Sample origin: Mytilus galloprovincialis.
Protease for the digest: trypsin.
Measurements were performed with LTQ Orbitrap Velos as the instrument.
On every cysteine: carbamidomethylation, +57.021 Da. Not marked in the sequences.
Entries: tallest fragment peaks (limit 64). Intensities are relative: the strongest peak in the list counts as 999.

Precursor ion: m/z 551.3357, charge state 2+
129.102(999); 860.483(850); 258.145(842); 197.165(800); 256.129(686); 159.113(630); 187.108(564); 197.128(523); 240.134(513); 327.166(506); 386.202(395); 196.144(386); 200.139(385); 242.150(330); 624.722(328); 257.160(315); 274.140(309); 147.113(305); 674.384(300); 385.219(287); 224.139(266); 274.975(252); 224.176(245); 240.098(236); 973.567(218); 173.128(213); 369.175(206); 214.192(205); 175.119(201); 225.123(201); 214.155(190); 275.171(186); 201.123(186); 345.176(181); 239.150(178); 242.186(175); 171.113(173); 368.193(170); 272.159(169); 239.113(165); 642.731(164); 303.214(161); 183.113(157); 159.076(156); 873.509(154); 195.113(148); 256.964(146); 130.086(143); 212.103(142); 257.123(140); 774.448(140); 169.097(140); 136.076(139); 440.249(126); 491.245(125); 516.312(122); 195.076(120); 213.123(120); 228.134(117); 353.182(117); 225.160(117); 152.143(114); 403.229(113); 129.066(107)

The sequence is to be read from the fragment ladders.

Precursor neutral mass is 1100.657 Da (m/z 551.3357, charge state 2+).

y ions, from the C-terminus, starting at water plus a proton (19.018):
y1 147.113: +128.095 = K
y2 275.171: +128.058 = Q
y3 403.229: +128.058 = Q
y4 516.312: +113.083 = L/I
y6 674.384: +158.072 = possibly A + S, or G + T
y ion 860.483: +186.099 = possibly W, or S + V
y ion 973.567: +113.084 = L/I
Between the last y ion and the whole peptide (MH+): 128.10 = K

Partial sequence: KL(186.099 Da)(158.072 Da)LQQK. Read L as L or I.

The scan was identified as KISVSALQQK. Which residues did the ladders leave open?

- SV: calculated 186.100, observed 186.099
- SA: calculated 158.069, observed 158.072
Whole peptide: calculated 1100.655 Da, measured 1100.657.

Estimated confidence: 0.99
Ions assigned: 129.102: y_1-H2O+, 130.086: y_1-NH3+, 147.113: y_1+, 214.192: a_2+, 224.176: b_2-H2O+, 225.160: b_2-NH3+, 242.186: b_2+, 256.129: internal SVS-H2O, 257.160: y_2-H2O+, 258.145: y_2-NH3+, 272.159: internal SAL, 274.140: internal SVS, 275.171: y_2+, 345.176: internal SVSA, 385.219: y_3-H2O+, 386.202: y_3-NH3+, 403.229: y_3+, 516.312: y_4+, 674.384: y_6+, 860.483: y_8+, 973.567: y_9+